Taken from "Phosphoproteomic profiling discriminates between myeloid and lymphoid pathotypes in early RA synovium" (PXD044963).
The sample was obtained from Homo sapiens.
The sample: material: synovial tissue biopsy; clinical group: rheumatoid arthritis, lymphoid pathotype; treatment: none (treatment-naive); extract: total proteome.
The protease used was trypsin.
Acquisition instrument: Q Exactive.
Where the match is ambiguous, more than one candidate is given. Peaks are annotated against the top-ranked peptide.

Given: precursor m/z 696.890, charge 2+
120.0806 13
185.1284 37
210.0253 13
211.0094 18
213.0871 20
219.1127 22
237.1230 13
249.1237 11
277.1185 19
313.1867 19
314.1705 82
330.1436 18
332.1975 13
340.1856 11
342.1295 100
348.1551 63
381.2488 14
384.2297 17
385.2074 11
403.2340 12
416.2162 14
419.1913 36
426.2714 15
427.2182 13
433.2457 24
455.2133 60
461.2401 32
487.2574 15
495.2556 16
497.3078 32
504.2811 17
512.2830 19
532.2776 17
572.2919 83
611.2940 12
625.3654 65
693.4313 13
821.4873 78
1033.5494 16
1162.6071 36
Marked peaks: y5 at 572.29; b2 +LA at 185.13; b4 +LQ at 426.27; b5 +A at 497.31; b6 +Q at 625.37; b8 +PV at 821.49; b11 +PDE at 1162.61; ALQ internal at 313.19; PDE internal at 342.13; PDEL internal at 455.21
Possible sequences:
* LALQAQPVPDELV, firm
Mods: none | Molecular formula: C63H105N15O20 | Backbone bonds with an ion: 6 of 12 | Source protein: Ankyrin-1 (ANK1, P16157) | Location: 1106-1118 | Observed mass: 1391.765 Da | Termini: one end was not made by the enzyme | Order not shown by the fragments: L1-A2, L3-Q4, P7-V8, P9-E11, L12-V13